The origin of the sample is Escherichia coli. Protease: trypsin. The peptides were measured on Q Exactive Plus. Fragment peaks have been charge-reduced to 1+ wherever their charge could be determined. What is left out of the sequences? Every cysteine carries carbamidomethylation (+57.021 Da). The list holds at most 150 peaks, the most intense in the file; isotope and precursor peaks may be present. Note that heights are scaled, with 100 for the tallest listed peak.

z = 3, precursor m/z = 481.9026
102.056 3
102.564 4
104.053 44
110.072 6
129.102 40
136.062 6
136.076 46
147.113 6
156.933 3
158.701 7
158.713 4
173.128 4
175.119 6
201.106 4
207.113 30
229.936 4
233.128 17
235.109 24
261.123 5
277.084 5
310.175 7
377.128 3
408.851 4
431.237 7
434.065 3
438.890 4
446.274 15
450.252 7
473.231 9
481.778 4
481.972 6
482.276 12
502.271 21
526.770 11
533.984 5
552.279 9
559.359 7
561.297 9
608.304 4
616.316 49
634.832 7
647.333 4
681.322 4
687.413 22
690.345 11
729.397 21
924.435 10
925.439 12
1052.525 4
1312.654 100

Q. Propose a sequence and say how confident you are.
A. MPYKGSVENGAYK
Reliability: 0.99

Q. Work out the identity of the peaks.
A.
1312.654 → y(12)
136.076 → imm(Y)
104.053 → imm(M)
129.102 → y(1)-H2O
526.770 → y(10)++
924.435 → y(9)
552.279 → y(5)
310.175 → y(2)
147.113 → y(1)
681.322 → y(6)
1052.525 → y(10)
608.304 → y(11)++
201.106 → a(2)
102.056 → imm(E)